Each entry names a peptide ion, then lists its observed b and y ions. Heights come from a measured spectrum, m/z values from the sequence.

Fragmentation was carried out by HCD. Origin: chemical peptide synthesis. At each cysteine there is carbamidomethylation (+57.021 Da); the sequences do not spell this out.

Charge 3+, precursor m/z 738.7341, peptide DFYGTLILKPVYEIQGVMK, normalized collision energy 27
> 147.113 / 5 "y1"
> 263.103 / 51 "b2"
> 278.153 / 8 "y2"
> 426.166 / 10 "b3"
> 434.243 / 8 "y4"
> 483.187 / 6 "b4"
> 484.250 / 3 "y8++"
> 562.302 / 8 "y5"
> 582.310 / 21 "y10++"
> 584.235 / 5 "b5"
> 646.358 / 29 "y11++"
> 675.386 / 12 "y6"
> 697.319 / 5 "b6"
> 702.900 / 15 "y12++"
> 759.442 / 28 "y13++"
> 804.428 / 10 "y7"
> 810.403 / 6 "b7"
> 815.984 / 30 "y14++"
> 866.508 / 23 "y15++"
> 895.018 / 88 "y16++"
> 923.487 / 2 "b8"
> 969.025 / 7 "b17++"
> 976.550 / 100 "y17++"
> 1066.560 / 2 "y9"
> 1163.613 / 62 "y10"
> 1247.703 / 3 "b11"
> 1291.708 / 8 "y11"
> 1404.792 / 6 "y12"

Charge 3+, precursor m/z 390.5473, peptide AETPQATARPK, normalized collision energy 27
> 147.113 / 1 "y1"
> 201.087 / 48 "b2"
> 244.166 / 6 "y2"
> 286.679 / 6 "y5++"
> 302.135 / 7 "b3"
> 322.198 / 2 "y6++"
> 386.227 / 6 "y7++"
> 400.267 / 4 "y3"
> 434.754 / 100 "y8++"
> 471.304 / 21 "y4"
> 485.277 / 46 "y9++"
> 549.799 / 2 "y10++"
> 572.352 / 48 "y5"
> 643.389 / 52 "y6"
> 771.447 / 22 "y7"
> 868.500 / 5 "y8"

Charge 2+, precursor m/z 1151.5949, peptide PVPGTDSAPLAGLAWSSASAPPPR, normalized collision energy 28
> 175.119 / 1 "y1"
> 197.128 / 2 "b2"
> 272.172 / 1 "y2"
> 369.224 / 1 "y3"
> 466.277 / 14 "y4"
> 537.314 / 2 "y5"
> 567.277 / 2 "b6"
> 624.346 / 2 "y6"
> 654.309 / 1 "b7"
> 695.383 / 1 "y7"
> 725.346 / 7 "b8"
> 782.416 / 2 "y8"
> 789.425 / 2 "y16++"
> 869.448 / 4 "y9"
> 935.483 / 1 "b10"
> 1006.520 / 3 "b11"
> 1053.534 / 100 "y22++"
> 1055.527 / 5 "y10"
> 1103.069 / 2 "y23++"
> 1126.564 / 6 "y11"
> 1176.626 / 1 "b13"
> 1239.648 / 1 "y12"
> 1247.663 / 1 "b14"
> 1296.670 / 10 "y13"
> 1367.707 / 4 "y14"
> 1480.791 / 1 "y15"
> 1577.844 / 23 "y16"
> 1648.881 / 2 "y17"
> 1735.913 / 2 "y18"
> 1850.940 / 1 "y19"

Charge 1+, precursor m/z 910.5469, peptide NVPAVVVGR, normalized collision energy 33
> 175.119 / 100 "y1"
> 214.119 / 22 "b2"
> 331.209 / 29 "y3"
> 382.208 / 26 "b4"
> 481.277 / 63 "b5"
> 580.345 / 75 "b6"
> 679.414 / 25 "b7"
> 697.436 / 24 "y7"

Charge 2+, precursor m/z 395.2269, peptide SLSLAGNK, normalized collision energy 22
> 147.113 / 1 "y1"
> 201.123 / 34 "b2"
> 261.156 / 1 "y2"
> 288.155 / 5 "b3"
> 295.169 / 2 "y6++"
> 318.177 / 6 "y3"
> 351.711 / 3 "y7++"
> 389.214 / 15 "y4"
> 401.239 / 1 "b4"
> 472.277 / 1 "b5"
> 502.298 / 10 "y5"
> 589.330 / 100 "y6"
> 702.414 / 1 "y7"